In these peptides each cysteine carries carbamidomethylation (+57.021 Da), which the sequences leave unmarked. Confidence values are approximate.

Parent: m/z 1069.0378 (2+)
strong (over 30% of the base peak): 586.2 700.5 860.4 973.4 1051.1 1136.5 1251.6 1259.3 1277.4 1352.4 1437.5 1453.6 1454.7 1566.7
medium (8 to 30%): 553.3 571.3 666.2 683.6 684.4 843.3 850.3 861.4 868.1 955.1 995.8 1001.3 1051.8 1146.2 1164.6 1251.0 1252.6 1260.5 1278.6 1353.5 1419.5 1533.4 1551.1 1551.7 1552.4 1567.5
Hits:
- EVTQIITTDYICNPDNLK | 90%
Formula: C92H149N23O33S
Theoretical neutral mass: 2136.0409 Da
Error: +9.4 ppm
Cleavages seen: 10 of 17
Protein: 5,10-methylene tetrahydromethanopterin reductase (ACWI_34500, A0A1F2PDL1)
Location: 50-67
Species: Acetobacterium wieringae
Neutral mass: 2136.061 Da
Residues the ladder does not order: E1-V2, T3-I5, P14-K18
Peaks accounted for:
y_5: 586.2
y_6: 700.5
y_7: 860.4
y_8: 973.4
y_9: 1136.5
y_10: 1251.6
y_11: 1352.4
y_12: 1453.6
y_13: 1566.7
y_16^2: 955.1
b_5: 571.3
b_6: 684.4
b_9: 1001.3
b_10: 1164.6
b_11: 1277.4
b_12: 1437.5
b_13: 1551.7
y_7-NH3: 843.3
b_5-H2O: 553.3
b_6-H2O: 666.2
b_12-H2O: 1419.5
y_7 iso1: 861.4
y_10 iso1: 1252.6
y_11 iso1: 1353.5
y_12 iso1: 1454.7
y_13 iso1: 1567.5

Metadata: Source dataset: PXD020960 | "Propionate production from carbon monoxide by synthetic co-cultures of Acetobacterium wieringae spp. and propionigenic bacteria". The study covers Acetobacterium wieringae and Anaerotignum neopropionicum DSM 3847. The sample: strain: Acetobacterium wieringae strain JM + Anaerotignum neopropionicum DSM 3847; material: cell pellet; treatment: carbon monoxide with 20 mM acetate; medium: basal medium with 1 mM formate, 0.1 g/L yeast extract, 20 mM acetate, CO/N2/CO2 (50:30:20) headspace; time: day 15; extract: SDS lysate, in-gel trypsin digest; fraction: gel slice 3. Enzymatic digestion was performed using trypsin. The fragmentation method was CID, and the measurements were made on LTQ Orbitrap. The fragment scans are low resolution (about ±0.5 m/z).